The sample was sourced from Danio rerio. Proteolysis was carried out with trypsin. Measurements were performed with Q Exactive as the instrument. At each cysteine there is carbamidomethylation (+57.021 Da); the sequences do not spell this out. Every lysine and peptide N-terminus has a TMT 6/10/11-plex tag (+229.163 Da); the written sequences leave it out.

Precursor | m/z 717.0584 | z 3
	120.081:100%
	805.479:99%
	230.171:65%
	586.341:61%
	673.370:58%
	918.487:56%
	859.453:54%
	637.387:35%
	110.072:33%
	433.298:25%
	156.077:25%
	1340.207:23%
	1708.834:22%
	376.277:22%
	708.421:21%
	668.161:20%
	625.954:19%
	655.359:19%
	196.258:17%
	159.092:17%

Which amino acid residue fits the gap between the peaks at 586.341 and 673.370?
Measured gap 87.029 versus residue mass 87.032: a match to serine (S).

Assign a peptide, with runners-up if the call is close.
LQDSWITDGVPAGFGK (99%)

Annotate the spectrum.
y1 (376.277); y2 (433.298); y4 (637.387); y5 (708.421); y6 (805.479); b3 (586.341); b4 (673.370); b5 (859.453); b4-H2O (655.359); imm(F) (120.081); imm(W) (159.092); whole tag (230.171)

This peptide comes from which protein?
Dimethylglycine dehydrogenase, mitochondrial (dmgdh, A0AC58IBU5), residues 318 to 333.

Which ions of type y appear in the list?
y1, y2, y4, y5 and y6.

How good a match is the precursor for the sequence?
Calculated m/z 717.0613 implies an error of -4.1 ppm.

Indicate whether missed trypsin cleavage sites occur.
No missed cleavages.